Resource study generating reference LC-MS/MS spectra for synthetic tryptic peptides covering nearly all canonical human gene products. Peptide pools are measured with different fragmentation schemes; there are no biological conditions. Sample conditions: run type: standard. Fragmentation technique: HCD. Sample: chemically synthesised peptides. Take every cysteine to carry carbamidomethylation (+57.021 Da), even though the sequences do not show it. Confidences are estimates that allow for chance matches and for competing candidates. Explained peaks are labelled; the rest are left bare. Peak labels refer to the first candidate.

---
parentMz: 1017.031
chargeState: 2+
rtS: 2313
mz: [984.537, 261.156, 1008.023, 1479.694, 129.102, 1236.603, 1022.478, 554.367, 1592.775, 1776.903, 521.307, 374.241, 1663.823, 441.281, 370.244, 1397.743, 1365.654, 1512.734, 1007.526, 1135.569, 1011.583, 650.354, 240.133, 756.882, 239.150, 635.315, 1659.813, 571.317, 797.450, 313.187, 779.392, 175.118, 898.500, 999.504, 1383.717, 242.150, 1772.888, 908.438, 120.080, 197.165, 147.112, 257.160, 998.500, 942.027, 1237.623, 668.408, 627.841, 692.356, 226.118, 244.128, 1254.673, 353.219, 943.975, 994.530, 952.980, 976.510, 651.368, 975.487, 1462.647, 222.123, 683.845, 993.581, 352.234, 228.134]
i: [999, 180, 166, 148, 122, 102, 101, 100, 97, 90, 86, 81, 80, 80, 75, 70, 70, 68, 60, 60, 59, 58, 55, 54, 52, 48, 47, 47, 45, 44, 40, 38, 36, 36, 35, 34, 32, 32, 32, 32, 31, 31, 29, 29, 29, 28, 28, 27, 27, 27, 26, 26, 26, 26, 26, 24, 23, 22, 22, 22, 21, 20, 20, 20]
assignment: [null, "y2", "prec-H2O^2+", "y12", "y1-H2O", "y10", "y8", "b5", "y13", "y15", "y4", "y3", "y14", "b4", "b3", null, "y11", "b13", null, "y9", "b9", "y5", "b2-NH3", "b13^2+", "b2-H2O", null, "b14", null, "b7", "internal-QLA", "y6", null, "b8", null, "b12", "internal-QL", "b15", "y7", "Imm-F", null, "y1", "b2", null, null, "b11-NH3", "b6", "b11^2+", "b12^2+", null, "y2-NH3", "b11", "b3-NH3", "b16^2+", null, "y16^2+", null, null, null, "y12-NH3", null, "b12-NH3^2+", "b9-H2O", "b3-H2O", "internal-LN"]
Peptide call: KQLALNETINEEEFLNK
Chance of being right: 99%
Mods: none | Matched intensity: 64% | Backbone bonds with an ion: 16 of 16